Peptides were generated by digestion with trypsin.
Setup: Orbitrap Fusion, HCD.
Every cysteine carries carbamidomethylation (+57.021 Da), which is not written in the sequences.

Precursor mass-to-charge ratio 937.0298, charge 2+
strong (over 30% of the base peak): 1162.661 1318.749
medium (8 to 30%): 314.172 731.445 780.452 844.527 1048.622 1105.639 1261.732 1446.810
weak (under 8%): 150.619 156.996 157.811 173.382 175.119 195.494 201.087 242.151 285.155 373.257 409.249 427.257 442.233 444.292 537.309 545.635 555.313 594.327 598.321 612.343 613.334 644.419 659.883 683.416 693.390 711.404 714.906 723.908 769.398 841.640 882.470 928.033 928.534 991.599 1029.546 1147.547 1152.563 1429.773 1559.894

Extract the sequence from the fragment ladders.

The precursor at m/z 937.0298 with charge 2+ has a neutral mass of 1872.045 Da.

We read the y series from the C-terminus, starting from water plus a proton (19.018):
y1 175.119: +156.101 = R
y3 373.257: +198.138 = a gap consistent with V + V
y4 444.292: +71.035 = A
y? 731.445: +287.153 = a gap that may be M + R (this step gives no order)
y? 844.527: +113.082 = L/I
y? 991.599: +147.072 = F
y? 1048.622: +57.023 = G
y? 1105.639: +57.017 = G
y? 1162.661: +57.022 = G
y? 1261.732: +99.071 = V
y? 1318.749: +57.017 = G
y? 1446.810: +128.061 = Q
y? 1559.894: +113.084 = L/I
Subtract the last y ion from the whole peptide (MH+): 313.16 = an unassigned stretch

Beginning at a proton (1.007), read the b ions from the N-terminus:
b2 201.087: +200.080 = a gap that may be A + E (this step gives no order)
b3 314.172: +113.085 = L/I
b4 427.257: +113.085 = L/I
b5 555.313: +128.056 = Q
b6 612.343: +57.030 = G
b7 711.404: +99.061 = V
b? 882.470: +171.066 = a gap that may be G + N (this step gives no order)
b? 1029.546: +147.076 = F
b? 1429.773: +400.227 = an unassigned stretch

That gives <200.080>LLQGVGGGFL<287.153>A<198.138>R; these steps do not settle the rest. L = Leu or Ile.

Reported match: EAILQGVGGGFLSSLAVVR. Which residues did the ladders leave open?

200.080 Da is EA, whose residues add up to 200.080.
287.153 Da is SSL, whose residues add up to 287.148.
198.138 Da is VV, whose residues add up to 198.137.
Its calculated mass is 1872.047 Da, and the precursor gives 1872.045.

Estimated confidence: 0.99
Assigned peaks: 175.12 y1, 373.26 y3, 444.29 y4, 731.45 y7, 844.53 y8, 991.60 y9, 1048.62 y10, 1105.64 y11, 1162.66 y12, 1261.73 y13, 1318.75 y14, 659.88 y14++, 1446.81 y15, 723.91 y15++, 1559.89 y16, 780.45 y16++, 201.09 b2, 314.17 b3, 427.26 b4, 555.31 b5, 612.34 b6, 711.40 b7, 882.47 b10, 1029.55 b11, 1429.77 b15, 714.91 y15-H2O++, 409.25 b4-H2O, 537.31 b5-H2O, 594.33 b6-H2O, 693.39 b7-H2O, 928.03 precursor-H2O++, 242.15 LQ internal, 285.16 QGV internal, 928.53 precursor-H2O++ iso1